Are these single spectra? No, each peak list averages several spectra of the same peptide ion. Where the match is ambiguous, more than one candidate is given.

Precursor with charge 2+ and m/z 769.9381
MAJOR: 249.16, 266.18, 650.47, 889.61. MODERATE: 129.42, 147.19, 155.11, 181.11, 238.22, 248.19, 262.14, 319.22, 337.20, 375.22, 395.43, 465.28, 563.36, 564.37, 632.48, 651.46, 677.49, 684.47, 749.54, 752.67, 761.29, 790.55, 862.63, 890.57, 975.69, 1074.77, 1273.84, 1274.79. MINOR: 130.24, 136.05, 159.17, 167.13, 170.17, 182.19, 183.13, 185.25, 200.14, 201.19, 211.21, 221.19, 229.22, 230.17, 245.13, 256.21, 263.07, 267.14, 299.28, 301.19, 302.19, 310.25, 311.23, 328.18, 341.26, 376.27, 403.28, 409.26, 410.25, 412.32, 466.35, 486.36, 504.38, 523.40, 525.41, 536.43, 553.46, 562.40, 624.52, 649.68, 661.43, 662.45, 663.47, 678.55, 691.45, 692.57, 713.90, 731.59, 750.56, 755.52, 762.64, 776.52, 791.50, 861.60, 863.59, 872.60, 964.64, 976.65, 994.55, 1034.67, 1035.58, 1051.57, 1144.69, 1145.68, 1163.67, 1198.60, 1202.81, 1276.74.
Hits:
1. HQAQVLLVPSAFTK	very high, 99%
PTMs: none
Chemical formula: C71H115N19O19
Explained intensity: 57%
Bond coverage: 11 of 13
Ion assignments: 147.19 y1+; 395.43 y3+; 466.35 y4+; 553.46 y5+; 650.47 y6+; 749.54 y7+; 375.22 y7++; 862.63 y8+; 975.69 y9+; 1074.77 y10+; 1202.81 y11+; 1273.84 y12+; 266.18 b2+; 337.20 b3+; 465.28 b4+; 564.37 b5+; 677.49 b6+; 790.55 b7+; 889.61 b8+; 1144.69 b11+; 230.17 y2-H2O+; 632.48 y6-H2O+; 249.16 b2-NH3+; 319.22 b3-H2O+; 872.60 b8-NH3+; 238.22 a2+; 861.60 a8+; 248.19 b2-H2O+ or y2+; 536.43 a5+ or y5-NH3+; 761.29 parent-H2O++; 651.46 y6+ 13C; 678.55 b6+ 13C; 750.56 y7+ 13C; 791.50 b7+ 13C; 863.59 y8+ 13C; 890.57 b8+ 13C; 976.65 y9+ 13C; 1145.68 b11+ 13C

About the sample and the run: Sample: Zea mays. Spectra were acquired by HCD fragmentation. Expect fragment mass errors of up to 0.5 m/z.